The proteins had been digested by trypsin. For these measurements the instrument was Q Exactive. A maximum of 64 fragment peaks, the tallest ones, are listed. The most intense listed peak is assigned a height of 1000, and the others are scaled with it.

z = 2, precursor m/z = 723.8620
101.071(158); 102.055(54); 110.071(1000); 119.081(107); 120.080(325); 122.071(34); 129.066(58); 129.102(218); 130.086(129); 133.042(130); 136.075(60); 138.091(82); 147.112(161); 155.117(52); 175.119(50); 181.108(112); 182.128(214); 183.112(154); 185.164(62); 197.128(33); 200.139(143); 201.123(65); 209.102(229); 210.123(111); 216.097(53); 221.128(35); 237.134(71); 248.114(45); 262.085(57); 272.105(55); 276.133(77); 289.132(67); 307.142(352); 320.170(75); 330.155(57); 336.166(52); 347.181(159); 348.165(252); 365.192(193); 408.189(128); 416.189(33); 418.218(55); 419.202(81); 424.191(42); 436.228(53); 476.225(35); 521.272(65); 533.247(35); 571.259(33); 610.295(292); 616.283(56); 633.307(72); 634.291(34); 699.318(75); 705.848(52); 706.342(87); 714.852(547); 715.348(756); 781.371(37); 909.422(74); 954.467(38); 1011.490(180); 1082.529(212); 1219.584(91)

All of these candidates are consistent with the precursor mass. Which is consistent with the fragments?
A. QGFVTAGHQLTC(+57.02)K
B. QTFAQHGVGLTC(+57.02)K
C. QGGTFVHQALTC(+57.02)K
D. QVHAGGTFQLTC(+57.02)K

D (QVHAGGTFQLTC(+57.02)K).

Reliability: 99%
Identified fragments: 101.071 is a1 | 110.071 is Imm-H | 120.080 is Imm-F | 129.066 is int(AG) | 129.102 is y1-H2O | 130.086 is y1-NH3 | 133.042 is Imm-C(cam) | 147.112 is y1 | 181.108 is int(HA-CO) | 200.139 is a2 | 209.102 is int(HA) | 210.123 is b2-H2O | 216.097 is int(GGT) | 237.134 is int(VH) | 262.085 is int(TC(+57.02)) | 276.133 is int(FQ) | 289.132 is y2-H2O | 307.142 is y2 | 347.181 is b3-H2O | 348.165 is b3-NH3 | 365.192 is b3 | 408.189 is y3 | 418.218 is b4-H2O | 419.202 is b4-NH3 | 436.228 is b4 | 476.225 is b5-NH3 | 521.272 is y4 | 533.247 is b6-NH3 | 610.295 is y11²⁺ | 633.307 is b7-H2O | 634.291 is b7-NH3 | 714.852 is precursor-H2O²⁺ | 715.348 is precursor-NH3²⁺ | 909.422 is b9-NH3 | 954.467 is y8 | 1011.490 is y9 | 1082.529 is y10 | 1219.584 is y11